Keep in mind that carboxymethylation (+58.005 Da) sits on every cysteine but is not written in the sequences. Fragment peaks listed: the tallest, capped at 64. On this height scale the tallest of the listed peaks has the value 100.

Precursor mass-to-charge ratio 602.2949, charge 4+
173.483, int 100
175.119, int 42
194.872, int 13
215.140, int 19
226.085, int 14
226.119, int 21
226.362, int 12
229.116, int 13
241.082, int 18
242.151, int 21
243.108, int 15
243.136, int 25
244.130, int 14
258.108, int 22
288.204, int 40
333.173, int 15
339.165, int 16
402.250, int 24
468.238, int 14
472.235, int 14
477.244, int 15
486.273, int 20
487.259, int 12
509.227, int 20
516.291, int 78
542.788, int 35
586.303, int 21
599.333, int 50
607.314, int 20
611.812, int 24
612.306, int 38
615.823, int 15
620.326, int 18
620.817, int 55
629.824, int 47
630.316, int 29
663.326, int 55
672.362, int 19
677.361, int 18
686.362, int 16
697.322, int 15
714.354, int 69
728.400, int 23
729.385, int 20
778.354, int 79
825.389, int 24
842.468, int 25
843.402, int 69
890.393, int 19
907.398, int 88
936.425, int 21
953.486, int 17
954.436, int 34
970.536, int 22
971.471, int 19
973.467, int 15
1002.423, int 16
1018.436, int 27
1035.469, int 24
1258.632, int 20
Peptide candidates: {"DKN(deam)KLEIQNSSIQEDM(ox)NNLR": "favoured, 70%", "DKNKLEIQ(deam)NSSIQEDM(ox)NNLR": "outside chance, 10%", "DKNKLEIQN(deam)SSIQEDM(ox)NNLR": "outside chance, 10%"}
The site of the modification is ambiguous.
Annotated peaks, assuming the first:
175.119 → y1
215.140 → int LE-CO
226.119 → b2-H2O
242.151 → int IQ
243.108 → int QN
243.136 → int LE
244.130 → b2
258.108 → int QE
288.204 → y2
402.250 → y3
487.259 → b4
509.227 → y8-H2O 2+
516.291 → y4
542.788 → b9 2+
586.303 → b10 2+
599.333 → y5-CH4SO
620.817 → b11-H2O 2+
629.824 → b11 2+
663.326 → y5
677.361 → b12-H2O 2+
686.362 → b12 2+
714.354 → y6-CH4SO
729.385 → b6
778.354 → y6
842.468 → b7
843.402 → y7-CH4SO
907.398 → y7
1018.436 → y8-NH3
1258.632 → b11

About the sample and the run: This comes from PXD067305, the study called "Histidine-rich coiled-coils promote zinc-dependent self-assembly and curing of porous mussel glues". The sample was prepared from Mytilus edulis. Proteins were digested with trypsin. Which instrument? Orbitrap Fusion.